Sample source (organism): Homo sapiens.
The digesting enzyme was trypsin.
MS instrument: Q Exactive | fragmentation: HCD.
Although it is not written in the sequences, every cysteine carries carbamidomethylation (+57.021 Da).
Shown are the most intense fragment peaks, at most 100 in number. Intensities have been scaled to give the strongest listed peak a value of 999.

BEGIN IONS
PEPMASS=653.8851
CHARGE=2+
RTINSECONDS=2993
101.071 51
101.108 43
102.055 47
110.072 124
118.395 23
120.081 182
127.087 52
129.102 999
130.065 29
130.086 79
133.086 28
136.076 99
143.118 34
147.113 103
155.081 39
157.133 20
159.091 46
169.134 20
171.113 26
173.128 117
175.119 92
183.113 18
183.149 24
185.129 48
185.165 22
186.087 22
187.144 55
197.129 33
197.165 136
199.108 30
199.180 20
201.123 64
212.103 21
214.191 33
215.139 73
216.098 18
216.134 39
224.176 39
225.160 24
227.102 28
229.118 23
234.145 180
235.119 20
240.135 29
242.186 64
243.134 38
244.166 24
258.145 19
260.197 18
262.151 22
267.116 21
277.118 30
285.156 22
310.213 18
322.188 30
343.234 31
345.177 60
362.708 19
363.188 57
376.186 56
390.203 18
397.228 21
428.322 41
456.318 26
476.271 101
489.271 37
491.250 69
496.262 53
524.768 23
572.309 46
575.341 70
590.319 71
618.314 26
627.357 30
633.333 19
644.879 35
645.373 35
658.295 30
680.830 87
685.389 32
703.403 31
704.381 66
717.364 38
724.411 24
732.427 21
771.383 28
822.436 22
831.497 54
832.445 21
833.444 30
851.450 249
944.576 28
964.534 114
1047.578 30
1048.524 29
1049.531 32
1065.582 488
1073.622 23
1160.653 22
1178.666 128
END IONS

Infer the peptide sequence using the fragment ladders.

Precursor m/z = 653.8851, charge = 2+, neutral mass = 1305.756 Da.

y series read C-terminus first; origin at water plus a proton (19.018):
y1 147.113: +128.095 = K
y2 234.145: +87.032 = S
y3 363.188: +129.043 = E
y4 476.271: +113.083 = L/I
y5 575.341: +99.070 = V
y6 704.381: +129.040 = E
y7 851.450: +147.069 = F
y8 964.534: +113.084 = L/I
y9 1065.582: +101.048 = T
y10 1178.666: +113.084 = L/I
Difference between MH+ and the last y ion: 128.10 = K

b ladder as read from the N-terminus, with a proton (1.007) as the base:
b2 242.186: +241.179 = maybe K + L/I; order not shown
b3 343.234: +101.048 = T
b4 456.318: +113.084 = L/I
b6 732.427: +276.109 = maybe E + F; order not shown
b7 831.497: +99.070 = V
b8 944.576: +113.079 = L/I
b9 1073.622: +129.046 = E
b10 1160.653: +87.031 = S
Going from the last b ion to the whole peptide (MH+ minus water): 128.10 = K

The peptide matched here is KITIFEVLESK; its mass is calculated as 1305.754 Da. The steps do not tell L from I, so the letters chosen there are not shown by the ladders.

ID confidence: 99%
Labelled peaks: y(1) (147.113), y(2) (234.145), y(3) (363.188), y(4) (476.271), y(5) (575.341), y(6) (704.381), y(7) (851.450), y(8) (964.534), y(9) (1065.582), y(10) (1178.666), b(2) (242.186), b(3) (343.234), b(4) (456.318), b(6) (732.427), b(7) (831.497), b(8) (944.576), b(9) (1073.622), b(10) (1160.653), y(1)-H2O (129.102), y(1)-NH3 (130.086), y(2)-H2O (216.134), y(3)-H2O (345.177), y(7)-H2O (833.444), y(9)-H2O (1047.578), b(2)-H2O (224.176), b(2)-NH3 (225.160), a(1) (101.108), a(2) (214.191), a(4) (428.322), parent-H2O^2 (644.879), parent-NH3^2 (645.373), internal IT-CO (187.144), internal IT-H2O (197.129), internal EV-CO (201.123), internal IT (215.139), internal EV (229.118), internal LE (243.134), internal FE (277.118), internal FEV (376.186), internal IFE (390.203), internal IFEV (489.271), internal TIFE (491.250), imm. E (102.055), imm. F (120.081)